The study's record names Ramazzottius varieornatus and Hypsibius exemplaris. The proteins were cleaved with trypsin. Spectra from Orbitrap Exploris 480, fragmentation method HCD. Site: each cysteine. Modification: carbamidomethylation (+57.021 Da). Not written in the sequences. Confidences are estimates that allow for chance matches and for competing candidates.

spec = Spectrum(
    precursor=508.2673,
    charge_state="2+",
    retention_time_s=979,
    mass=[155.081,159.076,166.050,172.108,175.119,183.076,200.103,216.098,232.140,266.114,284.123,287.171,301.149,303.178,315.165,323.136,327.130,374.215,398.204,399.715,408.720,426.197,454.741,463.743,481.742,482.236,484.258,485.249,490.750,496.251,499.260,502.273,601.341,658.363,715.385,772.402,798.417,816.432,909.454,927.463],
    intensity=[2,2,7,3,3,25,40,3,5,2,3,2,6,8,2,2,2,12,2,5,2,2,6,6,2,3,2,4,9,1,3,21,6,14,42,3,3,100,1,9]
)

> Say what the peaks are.
159.076 -> int. TG; 172.108 -> a2; 175.119 -> y1; 183.076 -> b2-NH3; 200.103 -> b2; 216.098 -> int. TGG; 232.140 -> y2; 284.123 -> b3-NH3; 301.149 -> b3; 303.178 -> y3; 315.165 -> int. TGGV; 374.215 -> y4; 399.715 -> y9-H2O++; 408.720 -> y9++; 463.743 -> y10-H2O++; 485.249 -> y5-NH3; 496.251 -> b6-H2O; 499.260 -> prec-H2O++; 502.273 -> y5; 601.341 -> y6; 658.363 -> y7; 715.385 -> y8; 798.417 -> y9-H2O; 816.432 -> y9; 927.463 -> y10-NH3

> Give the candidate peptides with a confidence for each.
  AQTGGVQAAGR | 99%

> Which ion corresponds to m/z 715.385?
The peak at m/z 715.385 comes from y8, that is, the last 8 residues (GGVQAAGR), charge 1+.

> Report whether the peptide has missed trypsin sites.
None were missed.

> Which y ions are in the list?
y1, y2, y3, y4, y5, y6, y7, y8 and y9.